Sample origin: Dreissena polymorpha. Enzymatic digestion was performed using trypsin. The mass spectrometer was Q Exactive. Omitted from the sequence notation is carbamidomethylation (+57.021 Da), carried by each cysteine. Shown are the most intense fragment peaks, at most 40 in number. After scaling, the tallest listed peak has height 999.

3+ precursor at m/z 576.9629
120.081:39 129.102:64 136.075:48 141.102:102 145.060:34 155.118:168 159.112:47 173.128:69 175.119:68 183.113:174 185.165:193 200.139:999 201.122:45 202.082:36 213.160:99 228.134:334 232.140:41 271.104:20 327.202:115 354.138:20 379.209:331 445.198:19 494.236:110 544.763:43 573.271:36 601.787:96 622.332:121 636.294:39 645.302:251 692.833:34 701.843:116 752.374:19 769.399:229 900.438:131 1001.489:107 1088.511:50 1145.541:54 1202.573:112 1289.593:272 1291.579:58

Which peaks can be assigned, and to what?
175.119 [y1 +R], 232.140 [y2 +G], 379.209 [y3 +F], 494.236 [y4 +D], 622.332 [y5 +K], 769.399 [y6 +F], 900.438 [y7 +M], 1001.489 [y8 +T], 1088.511 [y9 +S], 544.763 [y9++], 1145.541 [y10 +G], 573.271 [y10++], 1202.573 [y11 +G], 601.787 [y11++], 1289.593 [y12 +S], 645.302 [y12++], 701.843 [y13++ +L], 228.134 [b2 +NI], 327.202 [b3 +V], 752.374 [y6-NH3], 636.294 [y12-H2O++], 692.833 [y13-H2O++], 200.139 [a2], 145.060 [int. SG], 173.128 [int. LS-CO], 183.113 [int. LS-H2O], 185.165 [int. IV-CO], 201.122 [int. LS], 202.082 [int. SGG], 213.160 [int. IV], 120.081 [imm(F)]

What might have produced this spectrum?
NIVLSGGSTMFKDFGR - 0.99

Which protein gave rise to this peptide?
Actin-related protein 3 (DPMN_061012, A0A9D4C722), residues 318 to 333.

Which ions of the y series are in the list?
y1, y2, y3, y4, y5, y6, y7, y8, y9, y10, y11, y12 and y13.